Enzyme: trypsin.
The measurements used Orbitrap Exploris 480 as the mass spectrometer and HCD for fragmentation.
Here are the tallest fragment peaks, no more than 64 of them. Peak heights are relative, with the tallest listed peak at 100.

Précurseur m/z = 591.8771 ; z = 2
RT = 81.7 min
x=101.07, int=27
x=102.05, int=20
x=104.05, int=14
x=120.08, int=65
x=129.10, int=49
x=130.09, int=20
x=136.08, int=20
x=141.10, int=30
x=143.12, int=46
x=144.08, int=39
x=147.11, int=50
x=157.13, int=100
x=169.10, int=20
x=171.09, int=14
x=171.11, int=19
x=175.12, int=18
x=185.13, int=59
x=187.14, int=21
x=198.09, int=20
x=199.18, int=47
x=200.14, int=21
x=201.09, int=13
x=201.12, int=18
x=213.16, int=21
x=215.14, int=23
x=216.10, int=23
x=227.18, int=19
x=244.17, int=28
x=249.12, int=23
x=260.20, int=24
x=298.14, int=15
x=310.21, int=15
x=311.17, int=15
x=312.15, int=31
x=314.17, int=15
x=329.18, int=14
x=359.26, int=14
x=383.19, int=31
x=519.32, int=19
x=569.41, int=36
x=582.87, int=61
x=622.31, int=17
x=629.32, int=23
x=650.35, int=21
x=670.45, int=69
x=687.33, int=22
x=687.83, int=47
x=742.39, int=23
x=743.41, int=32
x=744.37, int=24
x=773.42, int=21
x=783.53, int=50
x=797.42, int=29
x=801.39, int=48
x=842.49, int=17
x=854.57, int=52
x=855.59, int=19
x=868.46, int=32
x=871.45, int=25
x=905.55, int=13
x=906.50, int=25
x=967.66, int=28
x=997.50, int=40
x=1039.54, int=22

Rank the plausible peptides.
QSLAITPIVLK (0.99)

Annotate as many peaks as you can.
a1: 101.07
y1-H2O: 129.10
y1-NH3: 130.09
y1: 147.11
b2-H2O: 198.09
b2: 216.10
y2: 260.20
internal PIV: 310.21
b3-H2O: 311.17
b3-NH3: 312.15
b3: 329.18
y3: 359.26
b4-NH3: 383.19
y5: 569.41
prec-H2O(2+): 582.87
y6: 670.45
y7: 783.53
y8: 854.57
b9-H2O: 905.55
y9: 967.66
Apparently also in the isolation window: ALEAFMASITK [z=2] - b2 185.13, b3 314.17, y5 519.32, y6 650.35, y7 797.42, y8 868.46, y9 997.50